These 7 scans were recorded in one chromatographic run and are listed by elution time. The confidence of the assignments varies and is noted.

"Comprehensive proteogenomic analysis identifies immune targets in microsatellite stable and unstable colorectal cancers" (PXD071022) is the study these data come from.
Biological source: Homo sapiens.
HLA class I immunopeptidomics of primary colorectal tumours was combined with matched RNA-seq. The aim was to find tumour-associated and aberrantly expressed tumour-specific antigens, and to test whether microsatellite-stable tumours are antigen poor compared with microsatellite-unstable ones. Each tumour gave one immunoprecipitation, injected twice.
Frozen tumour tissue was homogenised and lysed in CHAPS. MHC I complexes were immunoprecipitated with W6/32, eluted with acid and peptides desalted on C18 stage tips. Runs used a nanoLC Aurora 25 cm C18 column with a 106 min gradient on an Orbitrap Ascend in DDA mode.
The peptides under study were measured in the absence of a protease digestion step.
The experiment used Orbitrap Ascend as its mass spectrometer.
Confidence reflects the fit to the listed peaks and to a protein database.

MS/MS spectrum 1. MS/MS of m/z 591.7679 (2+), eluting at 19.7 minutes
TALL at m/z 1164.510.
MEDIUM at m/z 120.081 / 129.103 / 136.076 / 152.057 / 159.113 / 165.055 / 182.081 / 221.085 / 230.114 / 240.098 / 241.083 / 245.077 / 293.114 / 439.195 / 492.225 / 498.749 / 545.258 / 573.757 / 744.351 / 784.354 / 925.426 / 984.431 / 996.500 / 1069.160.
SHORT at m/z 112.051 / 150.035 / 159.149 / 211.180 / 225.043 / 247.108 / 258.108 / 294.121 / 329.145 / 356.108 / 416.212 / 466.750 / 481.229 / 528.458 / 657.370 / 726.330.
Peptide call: QEAQKTDAEY [fairly confident, 85%] / other [doubtful, 15%]
Marked peaks:
  182.081 y1
  726.330 y6
  925.426 y8
  258.108 b2
  329.145 b3
  293.114 y2-H2O
  240.098 b2-H2O
  241.083 b2-NH3
  439.195 b4-H2O
  784.354 b7-NH3
  984.431 b9-NH3
  492.225 b9-H2O++
  230.114 a2
  416.212 KTDA internal
  136.076 immonium Y

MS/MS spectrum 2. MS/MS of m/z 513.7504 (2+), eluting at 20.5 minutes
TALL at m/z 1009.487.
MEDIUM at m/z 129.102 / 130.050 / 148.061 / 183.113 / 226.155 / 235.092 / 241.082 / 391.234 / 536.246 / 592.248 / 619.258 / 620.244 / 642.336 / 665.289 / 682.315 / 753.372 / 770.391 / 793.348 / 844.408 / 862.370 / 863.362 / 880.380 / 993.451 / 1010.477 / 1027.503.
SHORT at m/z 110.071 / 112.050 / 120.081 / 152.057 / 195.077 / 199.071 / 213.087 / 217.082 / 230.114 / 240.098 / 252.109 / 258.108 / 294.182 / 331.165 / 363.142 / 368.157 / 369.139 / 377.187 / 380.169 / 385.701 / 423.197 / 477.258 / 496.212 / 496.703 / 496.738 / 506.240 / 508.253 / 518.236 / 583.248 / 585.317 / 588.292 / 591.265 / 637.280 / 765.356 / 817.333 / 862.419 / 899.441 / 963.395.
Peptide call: not identified
Several fragments fit a peptide of similar m/z: QEQGGHPKF, 2+, precursor 514.25. Ions: b2 258.108, y2 294.182, y3 391.234, y5 585.317, y6 642.336, y7 770.391, b8 862.419, y8 899.441

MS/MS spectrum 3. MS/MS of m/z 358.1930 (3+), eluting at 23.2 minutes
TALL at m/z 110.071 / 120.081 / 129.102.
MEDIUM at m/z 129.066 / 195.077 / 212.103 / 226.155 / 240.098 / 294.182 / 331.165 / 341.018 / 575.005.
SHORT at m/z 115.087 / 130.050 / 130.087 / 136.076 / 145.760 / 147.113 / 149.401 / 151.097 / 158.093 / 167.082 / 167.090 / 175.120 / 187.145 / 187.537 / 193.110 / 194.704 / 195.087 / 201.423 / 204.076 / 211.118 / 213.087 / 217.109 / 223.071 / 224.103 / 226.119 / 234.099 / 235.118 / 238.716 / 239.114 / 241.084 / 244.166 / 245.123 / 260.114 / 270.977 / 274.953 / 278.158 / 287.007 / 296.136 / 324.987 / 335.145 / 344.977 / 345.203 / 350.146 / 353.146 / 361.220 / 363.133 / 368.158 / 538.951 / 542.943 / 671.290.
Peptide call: not identified

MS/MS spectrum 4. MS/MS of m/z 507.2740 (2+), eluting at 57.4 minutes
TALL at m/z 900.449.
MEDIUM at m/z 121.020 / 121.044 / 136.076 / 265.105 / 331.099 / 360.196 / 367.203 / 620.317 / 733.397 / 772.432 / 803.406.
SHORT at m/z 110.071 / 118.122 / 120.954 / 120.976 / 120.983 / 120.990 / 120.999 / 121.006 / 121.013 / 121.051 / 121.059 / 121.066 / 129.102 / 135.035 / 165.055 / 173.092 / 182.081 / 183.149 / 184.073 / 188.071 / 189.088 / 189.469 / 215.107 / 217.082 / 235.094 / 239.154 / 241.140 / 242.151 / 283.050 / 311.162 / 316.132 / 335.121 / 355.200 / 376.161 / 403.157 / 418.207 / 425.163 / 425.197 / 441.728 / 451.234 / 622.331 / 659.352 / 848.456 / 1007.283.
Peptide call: LPGSIQHVY [fairly confident, 95%]
Marked peaks:
  182.081 y1
  418.207 y3
  659.352 y5
  803.406 y7
  900.449 y8
  355.200 b4
  733.397 b7
  367.203 b7++
  441.728 y8-H2O++
  183.149 a2
  620.317 PGSIQH internal
  110.071 immonium H
  136.076 immonium Y

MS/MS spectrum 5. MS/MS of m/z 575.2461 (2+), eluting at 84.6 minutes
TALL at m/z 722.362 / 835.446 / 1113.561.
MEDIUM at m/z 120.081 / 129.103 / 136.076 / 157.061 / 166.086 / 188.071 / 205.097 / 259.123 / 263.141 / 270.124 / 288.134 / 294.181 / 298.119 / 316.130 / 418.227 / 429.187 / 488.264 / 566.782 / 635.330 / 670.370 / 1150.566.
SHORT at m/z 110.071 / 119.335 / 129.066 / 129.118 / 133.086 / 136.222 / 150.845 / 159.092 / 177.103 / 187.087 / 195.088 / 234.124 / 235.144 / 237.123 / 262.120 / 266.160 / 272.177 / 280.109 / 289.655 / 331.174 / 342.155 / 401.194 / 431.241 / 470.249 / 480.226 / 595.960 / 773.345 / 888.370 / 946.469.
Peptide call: unknown
Several fragments fit a peptide of similar m/z: EWISFGHKF, 2+, precursor 575.79. Ions: y1 166.086, y2 294.181, b2 316.130, y3 431.241, y4 488.264, y5 635.330, y6 722.362, y7 835.446

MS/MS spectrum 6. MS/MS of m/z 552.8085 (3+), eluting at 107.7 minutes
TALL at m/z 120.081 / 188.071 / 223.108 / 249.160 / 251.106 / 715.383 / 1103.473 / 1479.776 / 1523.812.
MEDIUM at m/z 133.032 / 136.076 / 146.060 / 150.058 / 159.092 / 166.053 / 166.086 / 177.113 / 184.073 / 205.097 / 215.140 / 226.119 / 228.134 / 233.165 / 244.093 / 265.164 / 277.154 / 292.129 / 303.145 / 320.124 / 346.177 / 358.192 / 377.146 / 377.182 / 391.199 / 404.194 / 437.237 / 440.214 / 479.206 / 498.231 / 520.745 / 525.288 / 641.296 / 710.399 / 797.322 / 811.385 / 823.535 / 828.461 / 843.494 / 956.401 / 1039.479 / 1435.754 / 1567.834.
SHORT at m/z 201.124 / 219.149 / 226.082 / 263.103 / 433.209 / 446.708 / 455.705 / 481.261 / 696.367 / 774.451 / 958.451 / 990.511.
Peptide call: no reliable match

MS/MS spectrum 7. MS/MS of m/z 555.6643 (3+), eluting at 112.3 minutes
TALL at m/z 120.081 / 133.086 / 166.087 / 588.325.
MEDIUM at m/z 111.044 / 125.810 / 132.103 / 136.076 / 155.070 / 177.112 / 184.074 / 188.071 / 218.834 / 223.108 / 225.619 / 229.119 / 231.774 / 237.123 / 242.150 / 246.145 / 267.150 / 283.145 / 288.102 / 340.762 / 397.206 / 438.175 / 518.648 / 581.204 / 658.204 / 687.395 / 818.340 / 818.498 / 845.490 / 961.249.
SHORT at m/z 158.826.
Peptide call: unidentified